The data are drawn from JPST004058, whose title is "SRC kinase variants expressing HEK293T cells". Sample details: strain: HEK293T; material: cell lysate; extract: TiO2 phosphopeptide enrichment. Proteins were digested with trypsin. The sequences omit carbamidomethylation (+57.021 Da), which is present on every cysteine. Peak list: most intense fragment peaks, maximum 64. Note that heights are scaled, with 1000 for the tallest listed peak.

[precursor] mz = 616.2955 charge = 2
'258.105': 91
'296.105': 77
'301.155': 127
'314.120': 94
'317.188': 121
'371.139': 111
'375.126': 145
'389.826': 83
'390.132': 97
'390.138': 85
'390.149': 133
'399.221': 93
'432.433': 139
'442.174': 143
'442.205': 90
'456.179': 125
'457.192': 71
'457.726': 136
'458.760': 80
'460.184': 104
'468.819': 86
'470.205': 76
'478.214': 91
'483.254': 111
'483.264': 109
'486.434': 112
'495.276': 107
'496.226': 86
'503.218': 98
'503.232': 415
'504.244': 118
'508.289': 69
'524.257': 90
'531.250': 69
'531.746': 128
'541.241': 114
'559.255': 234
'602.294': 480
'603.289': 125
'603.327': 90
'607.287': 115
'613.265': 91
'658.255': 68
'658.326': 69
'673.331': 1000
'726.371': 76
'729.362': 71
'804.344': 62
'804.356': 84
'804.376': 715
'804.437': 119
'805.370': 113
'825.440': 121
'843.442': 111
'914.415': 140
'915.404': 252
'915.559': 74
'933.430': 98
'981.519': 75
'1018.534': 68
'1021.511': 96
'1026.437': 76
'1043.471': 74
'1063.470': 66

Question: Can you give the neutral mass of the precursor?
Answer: In daltons, 1230.576, from (m/z − 1.00728) × 2.

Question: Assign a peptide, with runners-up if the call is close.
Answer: GLEQMAVIY[Phospho]K - high, 99%

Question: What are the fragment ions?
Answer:
* 390.138 = y2
* 503.232 = y3
* 602.294 = y4
* 673.331 = y5
* 804.376 = y6
* 531.250 = y8++
* 559.255 = b5
* 729.362 = b7
* 915.404 = y7-NH3
* 1043.471 = y8-H2O
* 541.241 = b5-H2O
* 613.265 = b6-NH3
* 607.287 = parent-H2O++
* 460.184 = int. EQMA

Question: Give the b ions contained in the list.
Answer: b5 and b7.